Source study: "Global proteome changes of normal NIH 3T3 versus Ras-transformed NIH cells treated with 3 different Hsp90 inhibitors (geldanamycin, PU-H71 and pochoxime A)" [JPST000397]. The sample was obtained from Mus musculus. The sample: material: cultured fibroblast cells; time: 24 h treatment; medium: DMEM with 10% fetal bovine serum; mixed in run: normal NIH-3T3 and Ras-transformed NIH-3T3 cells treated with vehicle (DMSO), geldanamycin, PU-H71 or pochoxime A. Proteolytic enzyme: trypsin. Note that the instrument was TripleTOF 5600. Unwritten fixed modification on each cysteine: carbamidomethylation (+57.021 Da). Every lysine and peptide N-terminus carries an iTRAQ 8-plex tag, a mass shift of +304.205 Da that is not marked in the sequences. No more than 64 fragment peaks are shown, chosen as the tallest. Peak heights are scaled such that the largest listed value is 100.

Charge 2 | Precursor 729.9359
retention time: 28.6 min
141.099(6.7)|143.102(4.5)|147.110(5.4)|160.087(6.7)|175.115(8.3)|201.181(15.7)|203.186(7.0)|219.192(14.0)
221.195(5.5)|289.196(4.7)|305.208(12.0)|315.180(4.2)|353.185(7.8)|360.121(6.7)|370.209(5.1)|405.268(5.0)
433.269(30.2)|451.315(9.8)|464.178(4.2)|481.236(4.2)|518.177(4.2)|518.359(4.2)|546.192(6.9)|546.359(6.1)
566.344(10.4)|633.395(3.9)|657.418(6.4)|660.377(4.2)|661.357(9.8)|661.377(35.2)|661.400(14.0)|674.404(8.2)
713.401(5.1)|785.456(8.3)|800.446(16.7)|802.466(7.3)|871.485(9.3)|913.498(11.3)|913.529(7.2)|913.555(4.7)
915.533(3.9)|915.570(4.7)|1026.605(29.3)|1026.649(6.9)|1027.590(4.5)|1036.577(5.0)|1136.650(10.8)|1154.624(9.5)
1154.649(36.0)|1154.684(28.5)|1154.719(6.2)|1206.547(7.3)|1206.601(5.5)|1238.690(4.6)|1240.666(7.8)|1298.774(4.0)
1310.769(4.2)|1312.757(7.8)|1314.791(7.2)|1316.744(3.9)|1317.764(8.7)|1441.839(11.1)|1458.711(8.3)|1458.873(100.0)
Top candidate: QLQQLQQLR (prob. 99%)
Calculated monoisotopic mass: 1457.8621 Da
Intensity explained: 37%
From protein: U4/U6.U5 tri-snRNP-associated protein 1 (Sart1, Q9Z315)
Position in protein: 517-525
Neutral mass: 1457.857 Da
Stretches of unproven order: Q6-R9
Peak identities:
| m/z | ion |
|---|---|
| 785.456 | y6 |
| 913.529 | y7 +Q |
| 1026.605 | y8 +L |
| 433.269 | b1 +Q |
| 546.359 | b2 +L |
| 674.404 | b3 +Q |
| 802.466 | b4 +Q |
| 915.570 | b5 +L |
| 1154.649 | b7-NH3 |
| 405.268 | a1 |
| 518.359 | a2 |
| 1458.873 | prec |
| 370.209 | LQQ internal |